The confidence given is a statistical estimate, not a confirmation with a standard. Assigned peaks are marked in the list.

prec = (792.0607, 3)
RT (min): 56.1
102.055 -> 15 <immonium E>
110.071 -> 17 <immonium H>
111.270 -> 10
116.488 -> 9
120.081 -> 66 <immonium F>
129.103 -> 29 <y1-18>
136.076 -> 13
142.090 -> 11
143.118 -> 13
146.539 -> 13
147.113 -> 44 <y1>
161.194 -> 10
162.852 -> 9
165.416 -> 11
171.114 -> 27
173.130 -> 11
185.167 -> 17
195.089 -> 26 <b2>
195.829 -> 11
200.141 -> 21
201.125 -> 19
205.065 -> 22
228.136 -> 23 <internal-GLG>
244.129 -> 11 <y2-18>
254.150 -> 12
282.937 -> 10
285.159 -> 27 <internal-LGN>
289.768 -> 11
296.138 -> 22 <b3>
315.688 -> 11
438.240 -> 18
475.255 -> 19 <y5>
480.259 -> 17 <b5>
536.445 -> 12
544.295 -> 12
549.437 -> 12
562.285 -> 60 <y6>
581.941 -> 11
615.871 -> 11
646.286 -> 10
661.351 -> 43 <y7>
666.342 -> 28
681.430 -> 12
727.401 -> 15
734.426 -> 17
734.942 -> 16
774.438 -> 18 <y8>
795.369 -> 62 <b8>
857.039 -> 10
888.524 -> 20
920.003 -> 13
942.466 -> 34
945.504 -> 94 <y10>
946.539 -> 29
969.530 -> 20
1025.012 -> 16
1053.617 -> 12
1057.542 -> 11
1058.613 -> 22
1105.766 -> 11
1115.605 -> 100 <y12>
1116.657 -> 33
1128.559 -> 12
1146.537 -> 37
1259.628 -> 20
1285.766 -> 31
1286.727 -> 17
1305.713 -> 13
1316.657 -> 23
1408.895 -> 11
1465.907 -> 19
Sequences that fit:
1. GHTLAGEEFM(ox)GLGLGNLVSGGVDK, very likely, 90%
Elemental formula: C102H164N28O35S; Calculated monoisotopic mass: 2373.1635 Da; Precursor error: -1.3 ppm; Cleavages seen: 11 of 23; Source protein: Brefeldin A-inhibited guanine nucleotide-exchange protein 2 (ARFGEF2, Q9Y6D5); Residues: 1027-1050; Measured neutral mass: 2373.160 Da

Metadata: Sample origin: Homo sapiens. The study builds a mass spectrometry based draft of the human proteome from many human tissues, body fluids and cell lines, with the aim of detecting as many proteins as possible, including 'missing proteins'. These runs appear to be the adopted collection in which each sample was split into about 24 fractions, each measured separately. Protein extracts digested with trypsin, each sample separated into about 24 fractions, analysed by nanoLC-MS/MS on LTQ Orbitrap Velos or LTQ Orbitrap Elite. Digestion: trypsin. The fragmentation method was HCD.